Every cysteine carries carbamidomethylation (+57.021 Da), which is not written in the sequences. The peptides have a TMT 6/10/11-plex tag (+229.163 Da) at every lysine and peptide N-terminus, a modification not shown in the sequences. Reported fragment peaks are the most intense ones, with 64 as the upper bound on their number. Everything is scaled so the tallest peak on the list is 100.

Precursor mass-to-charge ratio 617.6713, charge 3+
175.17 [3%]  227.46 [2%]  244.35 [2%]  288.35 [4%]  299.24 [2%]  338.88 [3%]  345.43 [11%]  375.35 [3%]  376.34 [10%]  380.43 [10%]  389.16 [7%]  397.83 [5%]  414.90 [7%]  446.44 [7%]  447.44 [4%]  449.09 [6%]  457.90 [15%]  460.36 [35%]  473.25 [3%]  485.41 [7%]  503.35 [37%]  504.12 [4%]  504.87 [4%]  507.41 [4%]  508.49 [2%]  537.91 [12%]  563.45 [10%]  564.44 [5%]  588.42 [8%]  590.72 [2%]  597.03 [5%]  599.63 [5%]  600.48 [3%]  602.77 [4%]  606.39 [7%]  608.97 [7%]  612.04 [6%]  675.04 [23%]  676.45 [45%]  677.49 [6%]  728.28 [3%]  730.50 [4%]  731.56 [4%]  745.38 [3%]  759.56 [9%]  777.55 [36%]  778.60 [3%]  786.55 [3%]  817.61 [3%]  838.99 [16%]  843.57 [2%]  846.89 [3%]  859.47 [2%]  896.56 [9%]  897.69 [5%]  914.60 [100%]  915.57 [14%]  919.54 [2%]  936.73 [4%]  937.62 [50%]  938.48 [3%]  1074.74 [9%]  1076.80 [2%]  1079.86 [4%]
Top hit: GYILTCPSNLGTGLR 99%
PTMs: only the fixed ones
Molecular formula: C78[13C]4H136N21[15N]O24S
Calculated mass: 1849.9923 Da
Intensity explained: 71%
Bonds covered: 11 of 14
Termini: one end was not made by the enzyme
Order taken from the database: G1-I3, N9-L10
Fragment assignments: {"y1": 175.17, "y2": 288.35, "y3": 345.43, "y4": 446.44, "y9++": 457.90, "y5-H2O": 485.41, "y5": 503.35, "y10++": 537.91, "b3": 563.45, "b3 M+1": 564.44, "y11++": 588.42, "b10++": 675.04, "b4": 676.45, "b4 M+1": 677.49, "y7": 730.50, "b5-H2O": 759.56, "b5": 777.55, "b5 M+1": 778.60, "y8": 817.61, "b14++": 838.99, "y9-H2O": 896.56, "y9-H2O M+1": 897.69, "y9": 914.60, "y9 M+1": 915.57, "b6": 937.62, "b6 M+1": 938.48, "y10": 1074.74}

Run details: Sample source (organism): Mus musculus. Cross-sectional aging study of hearts from genetically diverse Diversity Outbred mice at 6, 12 and 18 months of age, combining transcriptome and TMT proteome data to find age-related changes and genetic loci modulating them. Ten mice of mixed age and sex were labelled per TMT 10-plex batch, and each batch was fractionated. The peptides result from digestion with trypsin. These are CID spectra acquired on Orbitrap Fusion. The fragment scans are low resolution (about ±0.5 m/z).